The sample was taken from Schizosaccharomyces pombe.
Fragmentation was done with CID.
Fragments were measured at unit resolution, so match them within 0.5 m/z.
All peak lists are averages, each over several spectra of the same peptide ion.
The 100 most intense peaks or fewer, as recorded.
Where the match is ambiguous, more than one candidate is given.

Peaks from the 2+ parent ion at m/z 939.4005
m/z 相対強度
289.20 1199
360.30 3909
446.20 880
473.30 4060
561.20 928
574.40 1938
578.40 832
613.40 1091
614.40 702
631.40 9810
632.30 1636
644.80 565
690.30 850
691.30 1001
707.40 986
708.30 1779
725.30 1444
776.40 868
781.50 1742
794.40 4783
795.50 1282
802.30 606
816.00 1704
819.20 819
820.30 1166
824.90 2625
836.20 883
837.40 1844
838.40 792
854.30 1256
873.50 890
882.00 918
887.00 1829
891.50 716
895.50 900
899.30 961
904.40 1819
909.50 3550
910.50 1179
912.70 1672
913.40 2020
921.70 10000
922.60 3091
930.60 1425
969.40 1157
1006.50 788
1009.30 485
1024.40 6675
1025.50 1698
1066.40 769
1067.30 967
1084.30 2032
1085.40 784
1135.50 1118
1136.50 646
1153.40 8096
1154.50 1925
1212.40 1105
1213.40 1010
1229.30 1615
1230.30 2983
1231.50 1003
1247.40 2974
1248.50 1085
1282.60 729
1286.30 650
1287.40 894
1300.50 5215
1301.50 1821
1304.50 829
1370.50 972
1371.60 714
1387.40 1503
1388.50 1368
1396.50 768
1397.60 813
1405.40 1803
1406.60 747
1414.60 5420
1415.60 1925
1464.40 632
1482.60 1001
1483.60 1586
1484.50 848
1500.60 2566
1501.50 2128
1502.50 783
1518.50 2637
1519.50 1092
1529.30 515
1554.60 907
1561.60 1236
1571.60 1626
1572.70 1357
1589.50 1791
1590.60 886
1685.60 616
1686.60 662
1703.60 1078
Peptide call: DNSFNFEDDYGTLANR
Confidence in the match: 99%
Alternative assignments: none
Modified residues: none
Chemical formula: C80H112N22O31
Calculated monoisotopic mass: 1876.7864 Da
Explained intensity: 73%
From protein: LisH domain-containing protein C1711.05 (SPBC1711.05, Q9P785)
Location: 400-415
Taxon: Schizosaccharomyces pombe
Fragment matches: 289.20 y2, 360.30 y3, 473.30 y4, 574.40 y5, 631.40 y6, 794.40 y7, 909.50 y8, 1024.40 y9, 1153.40 y10, 1300.50 y11, 1414.60 y12, 1561.60 y13, 781.50 y13^2+, 824.90 y14^2+, 882.00 y15^2+, 578.40 b5, 725.30 b6, 854.30 b7, 969.40 b8, 1084.30 b9, 1247.40 b10, 1304.50 b11, 1405.40 b12, 1518.50 b13, 1589.50 b14, 1703.60 b15, 613.40 y6-H2O, 776.40 y7-H2O, 891.50 y8-H2O, 1006.50 y9-H2O, 1135.50 y10-H2O, 1282.60 y11-H2O, 1396.50 y12-H2O, 1397.60 y12-NH3, 446.20 b4-H2O, 561.20 b5-NH3, 707.40 b6-H2O, 708.30 b6-NH3, 836.20 b7-H2O, 837.40 b7-NH3, 1066.40 b9-H2O, 1067.30 b9-NH3, 1229.30 b10-H2O, 1286.30 b11-H2O, 1287.40 b11-NH3, 1387.40 b12-H2O, 1500.60 b13-H2O, 1571.60 b14-H2O, 1685.60 b15-H2O, 930.60 precursor-H2O^2+, 632.30 y6 M+1, 795.50 y7 M+1, 838.40 b7-NH3 M+1, 910.50 y8 M+1, 1025.50 y9 M+1, 1085.40 b9 M+1, 1154.50 y10 M+1, 1248.50 b10 M+1, 1301.50 y11 M+1, 1406.60 b12 M+1, 1415.60 y12 M+1, 1501.50 b13-H2O M+1, 1519.50 b13 M+1, 1572.70 b14-H2O M+1, 1590.60 b14 M+1